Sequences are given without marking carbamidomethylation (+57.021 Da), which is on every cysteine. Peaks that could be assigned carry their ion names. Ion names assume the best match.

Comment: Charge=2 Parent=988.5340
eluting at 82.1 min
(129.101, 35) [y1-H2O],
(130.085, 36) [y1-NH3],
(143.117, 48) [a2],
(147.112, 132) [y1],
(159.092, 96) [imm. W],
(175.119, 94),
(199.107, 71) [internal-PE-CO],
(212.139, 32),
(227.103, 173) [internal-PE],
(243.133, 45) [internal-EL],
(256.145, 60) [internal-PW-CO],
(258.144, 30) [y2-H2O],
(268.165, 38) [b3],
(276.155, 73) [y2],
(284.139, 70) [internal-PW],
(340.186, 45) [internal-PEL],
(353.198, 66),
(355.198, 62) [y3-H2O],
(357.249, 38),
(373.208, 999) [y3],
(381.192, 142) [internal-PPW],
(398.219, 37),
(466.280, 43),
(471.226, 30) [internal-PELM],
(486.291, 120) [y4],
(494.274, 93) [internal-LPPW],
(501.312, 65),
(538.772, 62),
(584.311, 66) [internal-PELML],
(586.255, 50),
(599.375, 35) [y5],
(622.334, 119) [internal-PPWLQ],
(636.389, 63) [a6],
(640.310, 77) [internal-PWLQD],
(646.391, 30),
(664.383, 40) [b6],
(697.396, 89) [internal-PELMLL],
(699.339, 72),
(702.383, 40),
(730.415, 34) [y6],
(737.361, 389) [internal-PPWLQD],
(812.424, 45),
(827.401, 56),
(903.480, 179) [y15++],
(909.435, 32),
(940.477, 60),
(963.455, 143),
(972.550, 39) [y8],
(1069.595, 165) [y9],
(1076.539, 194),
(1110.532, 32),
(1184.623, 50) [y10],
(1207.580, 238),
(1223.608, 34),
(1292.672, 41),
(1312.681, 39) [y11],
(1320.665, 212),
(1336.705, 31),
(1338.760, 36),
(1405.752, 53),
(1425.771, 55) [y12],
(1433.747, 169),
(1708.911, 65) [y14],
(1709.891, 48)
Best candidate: GLPPWLQDPELMLLPEK
Est. probability: 99%
Competing matches: -
Modified residues: none; Chemical formula: C93H146N20O25S; Calculated monoisotopic mass: 1975.0489 Da; Error: +2.3 ppm; Bond coverage: 13 of 16; Taxon: Homo sapiens; Observed mass: 1975.053 Da

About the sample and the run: Species of origin: Homo sapiens. Fragmentation used: HCD.